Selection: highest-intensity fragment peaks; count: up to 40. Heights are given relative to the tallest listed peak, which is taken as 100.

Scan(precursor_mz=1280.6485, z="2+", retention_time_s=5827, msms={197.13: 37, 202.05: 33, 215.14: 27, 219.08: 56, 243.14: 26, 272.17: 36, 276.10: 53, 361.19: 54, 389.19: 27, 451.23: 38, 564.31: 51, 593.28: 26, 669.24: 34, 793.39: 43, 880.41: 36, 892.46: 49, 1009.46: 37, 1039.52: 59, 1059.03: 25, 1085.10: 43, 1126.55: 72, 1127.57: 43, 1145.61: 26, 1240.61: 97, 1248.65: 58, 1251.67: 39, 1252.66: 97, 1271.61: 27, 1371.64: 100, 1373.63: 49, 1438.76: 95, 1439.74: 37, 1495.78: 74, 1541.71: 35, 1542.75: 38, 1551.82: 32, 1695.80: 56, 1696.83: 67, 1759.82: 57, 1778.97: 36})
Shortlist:
1. C(pyrocam)PSPPM(ox)INLISVGGQHQGVFGLPR, 35%
Precursor neutral mass: 2559.282 Da
Peak assignments: 272.17 -> y2, 669.24 -> b6, 1248.65 -> precursor-CH4SO++, 1252.66 -> y12, 1438.76 -> y14, 1778.97 -> y17

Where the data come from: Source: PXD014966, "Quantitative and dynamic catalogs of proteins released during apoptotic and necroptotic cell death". Material from Homo sapiens was analysed. Urea denaturation and sonication, DTT reduction, iodoacetamide alkylation, LysC/trypsin overnight digestion, C18 StageTip cleanup; label-free LC-MS/MS on Orbitrap instruments. Digestion was done with trypsin. The spectra were recorded with HCD fragmentation.